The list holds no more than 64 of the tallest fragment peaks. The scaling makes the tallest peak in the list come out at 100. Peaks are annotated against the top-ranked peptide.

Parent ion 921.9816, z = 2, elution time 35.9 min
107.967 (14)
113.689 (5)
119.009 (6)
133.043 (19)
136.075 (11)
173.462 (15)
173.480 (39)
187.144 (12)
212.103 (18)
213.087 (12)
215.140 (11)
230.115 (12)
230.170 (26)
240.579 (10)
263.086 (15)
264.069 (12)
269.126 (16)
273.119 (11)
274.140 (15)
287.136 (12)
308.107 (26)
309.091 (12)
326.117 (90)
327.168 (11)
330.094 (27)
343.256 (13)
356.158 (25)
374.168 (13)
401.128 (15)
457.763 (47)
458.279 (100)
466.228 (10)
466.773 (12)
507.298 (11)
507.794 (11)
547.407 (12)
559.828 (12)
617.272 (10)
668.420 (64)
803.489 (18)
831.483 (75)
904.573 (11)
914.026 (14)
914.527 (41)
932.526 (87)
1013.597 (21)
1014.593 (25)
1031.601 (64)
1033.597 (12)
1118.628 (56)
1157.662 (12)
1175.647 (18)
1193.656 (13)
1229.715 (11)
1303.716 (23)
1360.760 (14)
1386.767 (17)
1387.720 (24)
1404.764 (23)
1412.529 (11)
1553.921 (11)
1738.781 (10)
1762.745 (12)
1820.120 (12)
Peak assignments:
* 326.117 = y2
* 343.256 = b1
* 458.279 = b2
* 668.420 = b4
* 831.483 = b5
* 932.526 = b6
* 1031.601 = b7
* 1118.628 = b8
* 1175.647 = b9
* 1303.716 = b10
* 1404.764 = b11
* 308.107 = y2-H2O
* 914.527 = b6-H2O
* 1013.597 = b7-H2O
* 1157.662 = b9-H2O
* 1386.767 = b11-H2O
* 1387.720 = b11-NH3
* 803.489 = a5
* 187.144 = int(TI-CO)
* 212.103 = int(QT-H2O)
* 213.087 = int(DP)
* 215.140 = int(TI)
* 230.115 = int(QT)
* 269.126 = int(GQT-H2O)
* 273.119 = int(SGQ)
* 287.136 = int(GQT)
* 374.168 = int(SGQT)
* 133.043 = C(cam) immonium
* 136.075 = Y immonium
* 230.170 = tag ion
* 1014.593 = b7-H2O 13C
Best hit: (tmt)-LDPLYTVSGQTIC(cam)F - 0.99
Molecular formula: C81[13C]4H132N17[15N]O25S | Precursor error: +2.7 ppm | Intensity explained: 67% | Bond coverage: 11 of 13 | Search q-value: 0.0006 | Organism: Chlamydomonas reinhardtii | Precursor neutral mass: 1841.949 Da | Peptide ends: one end was not made by the enzyme | Order not fixed by the main ion series: P3-L4, C13-F14

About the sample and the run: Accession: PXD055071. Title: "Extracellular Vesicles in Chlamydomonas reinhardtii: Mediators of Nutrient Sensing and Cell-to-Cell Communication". The biological material was derived from Chlamydomonas reinhardtii. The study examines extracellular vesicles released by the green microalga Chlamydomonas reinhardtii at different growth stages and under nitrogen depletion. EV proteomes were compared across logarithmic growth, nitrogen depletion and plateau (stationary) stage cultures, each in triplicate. Experimental condition: material: extracellular vesicles from culture medium. Proteins were digested with trypsin. Instrument = Orbitrap Fusion; fragmentation = HCD.